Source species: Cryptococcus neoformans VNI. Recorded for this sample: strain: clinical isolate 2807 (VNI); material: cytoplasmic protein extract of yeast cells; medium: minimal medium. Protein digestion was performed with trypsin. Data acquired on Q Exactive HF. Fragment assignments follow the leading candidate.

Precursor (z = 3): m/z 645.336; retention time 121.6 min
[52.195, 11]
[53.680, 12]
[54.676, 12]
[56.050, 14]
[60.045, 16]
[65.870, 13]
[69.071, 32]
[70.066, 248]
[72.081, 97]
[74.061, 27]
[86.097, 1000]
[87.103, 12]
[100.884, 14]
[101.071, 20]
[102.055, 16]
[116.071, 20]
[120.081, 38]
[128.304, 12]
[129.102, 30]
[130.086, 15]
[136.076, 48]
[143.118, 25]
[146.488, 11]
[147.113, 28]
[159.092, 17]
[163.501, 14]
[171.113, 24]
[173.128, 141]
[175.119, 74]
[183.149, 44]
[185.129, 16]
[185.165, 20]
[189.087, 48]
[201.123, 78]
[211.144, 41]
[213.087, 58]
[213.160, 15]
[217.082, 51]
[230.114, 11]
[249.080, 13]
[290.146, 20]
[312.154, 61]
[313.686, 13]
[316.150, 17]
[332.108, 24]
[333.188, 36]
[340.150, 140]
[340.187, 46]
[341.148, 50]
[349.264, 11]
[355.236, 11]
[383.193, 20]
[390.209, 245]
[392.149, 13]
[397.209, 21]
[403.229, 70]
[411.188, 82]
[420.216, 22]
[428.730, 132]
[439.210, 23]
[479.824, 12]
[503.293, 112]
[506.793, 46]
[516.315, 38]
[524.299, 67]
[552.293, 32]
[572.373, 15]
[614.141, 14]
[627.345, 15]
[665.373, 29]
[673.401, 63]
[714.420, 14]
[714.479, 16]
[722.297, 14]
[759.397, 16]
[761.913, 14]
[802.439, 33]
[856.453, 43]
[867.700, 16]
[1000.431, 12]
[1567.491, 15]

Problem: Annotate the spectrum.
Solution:
86.097 Imm-L/I
70.066 Imm-P
390.209 y_4
173.128 a_2
503.293 y_5
201.123 b_2
175.119 y_1
673.401 y_7
217.082 internal DT
189.087 internal TS
340.187 internal PLE
506.793 y_10++
183.149 internal PL-CO
211.144 internal PL
333.188 y_3
802.439 y_8
74.061 Imm-T
143.118 internal GL-CO
171.113 internal GL
397.209 internal PLEG
316.150 b_3
60.045 a_1
102.055 Imm-E
759.397 y_15++

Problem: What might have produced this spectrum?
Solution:
1) SIDTSM(ox)GLTPLEGLLGGTR - very strong

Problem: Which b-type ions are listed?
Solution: b2 and b3.

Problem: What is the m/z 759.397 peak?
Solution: The signal at m/z 759.397 is annotated y_15++: the last 15 residues (SMGLTPLEGLLGGTR), charge 2+.